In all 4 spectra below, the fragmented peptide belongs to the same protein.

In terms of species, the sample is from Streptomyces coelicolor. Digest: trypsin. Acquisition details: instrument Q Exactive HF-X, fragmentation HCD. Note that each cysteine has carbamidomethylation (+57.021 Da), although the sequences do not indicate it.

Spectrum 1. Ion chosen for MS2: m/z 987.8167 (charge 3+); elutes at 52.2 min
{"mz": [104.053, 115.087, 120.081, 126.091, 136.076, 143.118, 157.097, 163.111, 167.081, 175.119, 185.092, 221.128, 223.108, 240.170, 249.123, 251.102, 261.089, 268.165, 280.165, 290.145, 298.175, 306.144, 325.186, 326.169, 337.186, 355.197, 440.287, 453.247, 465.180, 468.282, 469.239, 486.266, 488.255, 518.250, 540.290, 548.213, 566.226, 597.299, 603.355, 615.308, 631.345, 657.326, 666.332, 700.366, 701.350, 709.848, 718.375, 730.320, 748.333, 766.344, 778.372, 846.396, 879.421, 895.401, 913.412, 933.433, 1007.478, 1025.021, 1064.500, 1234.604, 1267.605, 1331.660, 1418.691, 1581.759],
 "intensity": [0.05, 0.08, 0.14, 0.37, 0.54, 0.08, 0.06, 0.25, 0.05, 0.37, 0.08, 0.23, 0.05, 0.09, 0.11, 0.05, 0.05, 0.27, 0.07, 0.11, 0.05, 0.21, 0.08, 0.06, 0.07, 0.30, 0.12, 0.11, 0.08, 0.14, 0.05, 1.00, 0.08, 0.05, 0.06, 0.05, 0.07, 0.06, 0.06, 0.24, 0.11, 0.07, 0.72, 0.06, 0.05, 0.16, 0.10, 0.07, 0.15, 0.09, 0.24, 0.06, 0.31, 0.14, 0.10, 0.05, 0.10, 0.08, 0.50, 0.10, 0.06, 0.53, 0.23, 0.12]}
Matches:
  TFGMESLFPSLGIYSPK[Acetyl]GQTYEPVDR (prob. 99%)
Peak labels: immonium M 104.053; immonium F 120.081; immonium K(ac)-NH3 126.091; immonium Y 136.076; immonium K(ac) 143.118; internal PS-CO 157.097; internal PS-H2O 167.081; y1 175.119; internal PS 185.092; a2 221.128; internal YS-CO 223.108; internal PK[Acetyl]-CO 240.170; b2 249.123; internal YS 251.102; internal ME 261.089; internal PK[Acetyl] 268.165; internal PSL-H2O 280.165; y2 290.145; internal PSL 298.175; b3 306.144; internal PK[Acetyl]G 325.186; internal EPV 326.169; internal SPK[Acetyl]-H2O 337.186; internal SPK[Acetyl] 355.197; internal PK[Acetyl]GQ 453.247; internal FGME 465.180; internal PSLGI 468.282; y4-NH3 469.239; y4 486.266; b5-H2O 548.213; b5 566.226; y5-H2O 597.299; y5 615.308; internal PSLGIY 631.345; y11-H2O^2 657.326; y11^2 666.332; y12^2 709.848; b7-H2O 748.333; b7 766.344; y6 778.372; y7 879.421; b8-H2O 895.401; b8 913.412; y8 1007.478; y18^2 1025.021; y9 1064.500; y10 1234.604; b12 1267.605; y11 1331.660; y12 1418.691; y13 1581.759

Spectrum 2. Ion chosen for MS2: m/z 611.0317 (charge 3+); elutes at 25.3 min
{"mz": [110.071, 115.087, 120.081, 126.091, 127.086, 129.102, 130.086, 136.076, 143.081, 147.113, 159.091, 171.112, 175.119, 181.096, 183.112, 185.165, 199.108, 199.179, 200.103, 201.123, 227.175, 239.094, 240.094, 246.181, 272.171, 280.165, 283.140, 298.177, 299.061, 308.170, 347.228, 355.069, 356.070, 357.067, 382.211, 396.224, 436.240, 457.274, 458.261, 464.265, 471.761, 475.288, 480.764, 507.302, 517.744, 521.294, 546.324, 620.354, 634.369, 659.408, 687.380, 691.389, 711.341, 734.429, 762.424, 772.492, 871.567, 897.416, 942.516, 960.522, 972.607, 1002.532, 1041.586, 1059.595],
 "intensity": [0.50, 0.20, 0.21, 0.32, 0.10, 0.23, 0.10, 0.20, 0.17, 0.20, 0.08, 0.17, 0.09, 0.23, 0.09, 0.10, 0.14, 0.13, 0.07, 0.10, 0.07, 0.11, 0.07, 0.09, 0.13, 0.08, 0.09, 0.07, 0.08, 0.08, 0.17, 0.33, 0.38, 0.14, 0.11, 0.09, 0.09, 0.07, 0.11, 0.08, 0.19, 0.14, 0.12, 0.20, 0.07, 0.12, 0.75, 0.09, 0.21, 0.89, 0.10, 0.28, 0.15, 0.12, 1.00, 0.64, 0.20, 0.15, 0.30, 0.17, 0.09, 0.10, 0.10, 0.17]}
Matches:
  AALAHK[Acetyl]GAPTVILAQTVK (prob. 99%)
Peak labels: immonium H 110.071; a2 115.087; immonium K(ac)-NH3 126.091; y1-H2O 129.102; y1-NH3 130.086; b2 143.081; y1 147.113; internal PT-CO 171.112; internal PT-H2O 181.096; internal TV-H2O 183.112; internal PT 199.108; internal IL-CO 199.179; internal AQ 200.103; internal TV 201.123; internal IL 227.175; y2 246.181; internal PTV-H2O 280.165; internal PTV 298.177; internal HK[Acetyl] 308.170; y3 347.228; internal K[Acetyl]GAP 396.224; y4-H2O 457.274; y4-NH3 458.261; b5 464.265; b10-H2O^2 471.761; y4 475.288; b10^2 480.764; b11-H2O^2 521.294; y5 546.324; b6 634.369; y6 659.408; b7 691.389; a8 734.429; b8 762.424; y7 772.492; y8 871.567; b10-H2O 942.516; b10 960.522; y9 972.607; b11-H2O 1041.586; b11 1059.595

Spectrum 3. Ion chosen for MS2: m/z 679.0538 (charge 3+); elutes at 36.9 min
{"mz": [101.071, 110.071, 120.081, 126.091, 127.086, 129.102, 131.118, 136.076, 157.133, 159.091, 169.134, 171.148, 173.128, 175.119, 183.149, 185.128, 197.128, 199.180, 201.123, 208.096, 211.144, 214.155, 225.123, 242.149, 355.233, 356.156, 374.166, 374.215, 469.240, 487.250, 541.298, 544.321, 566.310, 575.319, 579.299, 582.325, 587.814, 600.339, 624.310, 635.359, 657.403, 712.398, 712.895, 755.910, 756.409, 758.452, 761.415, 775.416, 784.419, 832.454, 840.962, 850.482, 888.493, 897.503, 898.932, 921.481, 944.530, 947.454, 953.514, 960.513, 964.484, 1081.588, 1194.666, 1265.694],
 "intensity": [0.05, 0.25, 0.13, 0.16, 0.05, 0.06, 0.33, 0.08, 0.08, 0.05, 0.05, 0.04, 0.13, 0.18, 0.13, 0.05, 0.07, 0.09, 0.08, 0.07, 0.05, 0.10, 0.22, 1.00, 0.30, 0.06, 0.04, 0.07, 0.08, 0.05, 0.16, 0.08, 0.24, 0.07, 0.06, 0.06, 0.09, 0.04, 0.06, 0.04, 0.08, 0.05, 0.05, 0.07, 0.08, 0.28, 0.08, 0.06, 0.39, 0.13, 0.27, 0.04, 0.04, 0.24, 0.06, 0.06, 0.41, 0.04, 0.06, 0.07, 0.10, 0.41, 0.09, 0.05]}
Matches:
  IQLLGSGTAIHWTLK[Acetyl]AQR (prob. 99%)
Peak labels: immonium Q 101.071; immonium H 110.071; immonium K(ac)-NH3 126.091; internal AI-CO 157.133; immonium W 159.091; y1 175.119; internal AI 185.128; a2 214.155; b2-NH3 225.123; b2 242.149; b3 355.233; y3 374.215; y8^2 541.298; y4 544.321; y5 657.403; y12^2 712.398; y12^2 M+1 712.895; y13^2 755.910; y13^2 M+1 756.409; y6 758.452; y14-H2O^2 775.416; y14^2 784.419; y15-NH3^2 832.454; y15^2 840.962; y16-H2O^2 888.493; y16^2 897.503; y7 944.530; y8 1081.588; y9 1194.666

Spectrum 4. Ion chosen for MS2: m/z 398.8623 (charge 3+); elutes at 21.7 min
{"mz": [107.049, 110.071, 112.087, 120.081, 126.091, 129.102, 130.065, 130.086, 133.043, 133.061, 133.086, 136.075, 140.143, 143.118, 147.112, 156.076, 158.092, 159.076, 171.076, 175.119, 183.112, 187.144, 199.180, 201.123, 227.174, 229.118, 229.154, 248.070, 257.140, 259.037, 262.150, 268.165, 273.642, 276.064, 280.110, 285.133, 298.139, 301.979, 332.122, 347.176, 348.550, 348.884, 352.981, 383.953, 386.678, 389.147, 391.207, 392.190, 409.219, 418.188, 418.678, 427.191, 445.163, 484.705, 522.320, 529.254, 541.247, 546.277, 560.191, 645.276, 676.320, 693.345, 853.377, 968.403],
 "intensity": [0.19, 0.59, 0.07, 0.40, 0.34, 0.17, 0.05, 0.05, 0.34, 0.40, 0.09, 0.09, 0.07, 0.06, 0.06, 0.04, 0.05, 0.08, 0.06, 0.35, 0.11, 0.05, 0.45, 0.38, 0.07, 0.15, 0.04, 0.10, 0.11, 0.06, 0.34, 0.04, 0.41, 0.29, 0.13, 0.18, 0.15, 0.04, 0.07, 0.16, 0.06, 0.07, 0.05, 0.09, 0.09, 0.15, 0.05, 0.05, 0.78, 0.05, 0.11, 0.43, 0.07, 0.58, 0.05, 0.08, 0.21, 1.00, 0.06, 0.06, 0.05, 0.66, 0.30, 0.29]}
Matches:
  ILDCFHFSR (prob. 99%)
Peak labels: immonium H 110.071; immonium R-NH3 112.087; immonium F 120.081; immonium C(cam) 133.043; y1-NH3 158.092; y1 175.119; a2 199.180; internal LD-CO 201.123; b2 227.174; internal LD 229.118; internal DC-CO 248.070; internal FH-CO 257.140; y2 262.150; y4^2 273.642; internal DC 276.064; internal FH 285.133; y5^2 347.176; internal LDC 389.147; y3-H2O 391.207; y3-NH3 392.190; y3 409.219; y6-H2O^2 418.188; y6-NH3^2 418.678; y6^2 427.191; internal CFH 445.163; y7^2 484.705; y4-NH3 529.254; y8^2 541.247; y4 546.277; internal DCFH 560.191; y5-NH3 676.320; y5 693.345; y6 853.377; y7 968.403

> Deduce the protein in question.
Pyruvate dehydrogenase E1 component (aceE1, Q9S2Q3).

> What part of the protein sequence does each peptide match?
ILDCFHFSR (364-372), AALAHKGAPTVILAQTVK (386-403), TFGMESLFPSLGIYSPKGQTYEPVDR (539-564), IQLLGSGTAIHWTLKAQR (751-768).

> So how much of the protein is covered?
Covered residues: 71/899 (8%).